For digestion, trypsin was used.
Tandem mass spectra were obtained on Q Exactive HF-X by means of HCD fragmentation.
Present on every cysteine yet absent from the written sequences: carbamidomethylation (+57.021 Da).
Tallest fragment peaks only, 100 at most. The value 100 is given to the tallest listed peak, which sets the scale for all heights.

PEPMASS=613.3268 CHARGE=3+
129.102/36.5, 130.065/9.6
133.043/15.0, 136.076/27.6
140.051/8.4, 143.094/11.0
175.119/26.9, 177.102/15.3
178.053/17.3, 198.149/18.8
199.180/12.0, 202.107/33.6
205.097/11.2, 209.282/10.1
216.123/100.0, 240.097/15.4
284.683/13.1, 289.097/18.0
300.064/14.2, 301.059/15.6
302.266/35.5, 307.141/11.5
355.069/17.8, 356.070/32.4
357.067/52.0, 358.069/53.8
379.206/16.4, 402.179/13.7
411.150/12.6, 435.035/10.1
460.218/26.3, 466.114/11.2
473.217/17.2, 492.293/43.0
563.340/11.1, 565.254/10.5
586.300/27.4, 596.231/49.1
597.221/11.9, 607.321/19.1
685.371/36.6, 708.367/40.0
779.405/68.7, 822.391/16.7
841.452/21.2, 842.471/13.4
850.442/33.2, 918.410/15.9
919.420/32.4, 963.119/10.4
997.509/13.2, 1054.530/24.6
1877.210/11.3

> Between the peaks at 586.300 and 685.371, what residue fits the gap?
Gap: 99.071 | Match: valine (V) | Residue mass: 99.068

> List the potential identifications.
- ICQLAVVGFAATDLGFR - 0.99

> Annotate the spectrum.
175.12 y1
379.21 y3
492.29 y4
607.32 y5
708.37 y6
779.41 y7
850.44 y8
997.51 y9
1054.53 y10
402.18 b3
586.30 b5
685.37 b6
841.45 b8
473.22 internal CQLA
133.04 imm. C(cam)

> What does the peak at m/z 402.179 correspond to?
At m/z 402.179: b3, corresponding to the first 3 residues (ICQ), charge 1+.